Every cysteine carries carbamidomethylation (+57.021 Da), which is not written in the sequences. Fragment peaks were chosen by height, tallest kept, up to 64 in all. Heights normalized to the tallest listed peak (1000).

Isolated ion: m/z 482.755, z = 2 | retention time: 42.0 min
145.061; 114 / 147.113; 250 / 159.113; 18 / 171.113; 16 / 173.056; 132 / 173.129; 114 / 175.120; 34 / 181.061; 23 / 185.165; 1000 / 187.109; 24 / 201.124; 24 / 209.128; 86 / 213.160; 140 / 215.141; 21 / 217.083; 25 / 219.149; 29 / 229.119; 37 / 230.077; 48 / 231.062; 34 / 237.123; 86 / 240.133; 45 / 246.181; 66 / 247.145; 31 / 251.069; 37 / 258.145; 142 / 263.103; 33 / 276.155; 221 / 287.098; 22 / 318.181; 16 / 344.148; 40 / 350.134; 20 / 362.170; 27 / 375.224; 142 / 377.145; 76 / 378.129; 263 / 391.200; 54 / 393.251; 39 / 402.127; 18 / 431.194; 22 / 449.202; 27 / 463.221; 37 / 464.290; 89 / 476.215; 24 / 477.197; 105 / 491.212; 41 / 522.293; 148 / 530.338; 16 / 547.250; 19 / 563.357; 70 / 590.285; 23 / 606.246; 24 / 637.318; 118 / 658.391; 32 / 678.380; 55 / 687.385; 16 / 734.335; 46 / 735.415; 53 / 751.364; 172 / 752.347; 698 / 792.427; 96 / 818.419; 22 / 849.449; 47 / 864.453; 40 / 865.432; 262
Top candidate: VIN(deam)DFVEK
Reliability: 90%
Not ruled out: -
Mods: deamidation on N3
Monoisotopic mass: 963.4913 Da
Cleavages seen: 7 of 7
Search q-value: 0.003
Precursor neutral mass: 963.495 Da
Order taken from the database: none
Ion assignments:
145.061; 114 <unassigned> / 147.113; 250 <y(1)> / 159.113; 18 <unassigned> / 171.113; 16 <unassigned> / 173.056; 132 <unassigned> / 173.129; 114 <unassigned> / 175.120; 34 <unassigned> / 181.061; 23 <unassigned> / 185.165; 1000 <a(2)> / 187.109; 24 <unassigned> / 201.124; 24 <internal IN(deam)-CO> / 209.128; 86 <unassigned> / 213.160; 140 <b(2)> / 215.141; 21 <unassigned> / 217.083; 25 <unassigned> / 219.149; 29 <internal FV-CO> / 229.119; 37 <internal IN(deam)> / 230.077; 48 <unassigned> / 231.062; 34 <internal N(deam)D> / 237.123; 86 <unassigned> / 240.133; 45 <unassigned> / 246.181; 66 <unassigned> / 247.145; 31 <internal FV> / 251.069; 37 <unassigned> / 258.145; 142 <y(2)-H2O> / 263.103; 33 <internal DF> / 276.155; 221 <y(2)> / 287.098; 22 <unassigned> / 318.181; 16 <unassigned> / 344.148; 40 <internal IN(deam)D> / 350.134; 20 <unassigned> / 362.170; 27 <internal DFV> / 375.224; 142 <y(3)> / 377.145; 76 <unassigned> / 378.129; 263 <internal N(deam)DF> / 391.200; 54 <unassigned> / 393.251; 39 <unassigned> / 402.127; 18 <unassigned> / 431.194; 22 <unassigned> / 449.202; 27 <unassigned> / 463.221; 37 <unassigned> / 464.290; 89 <unassigned> / 476.215; 24 <unassigned> / 477.197; 105 <internal N(deam)DFV> / 491.212; 41 <internal IN(deam)DF> / 522.293; 148 <y(4)> / 530.338; 16 <unassigned> / 547.250; 19 <unassigned> / 563.357; 70 <unassigned> / 590.285; 23 <b(5)> / 606.246; 24 <unassigned> / 637.318; 118 <y(5)> / 658.391; 32 <unassigned> / 678.380; 55 <unassigned> / 687.385; 16 <unassigned> / 734.335; 46 <y(6)-H2O> / 735.415; 53 <unassigned> / 751.364; 172 <unassigned> / 752.347; 698 <y(6)> / 792.427; 96 <unassigned> / 818.419; 22 <unassigned> / 849.449; 47 <unassigned> / 864.453; 40 <unassigned> / 865.432; 262 <y(7)>

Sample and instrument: The sample derives from Mus musculus. Experimental condition: genotype: wild type; material: platelet releasate; treatment: thrombin 0.5 U/ml; time: 5 min; sex: male. The enzyme used for digestion was trypsin. Mass spectrometer Q Exactive HF, fragmentation HCD.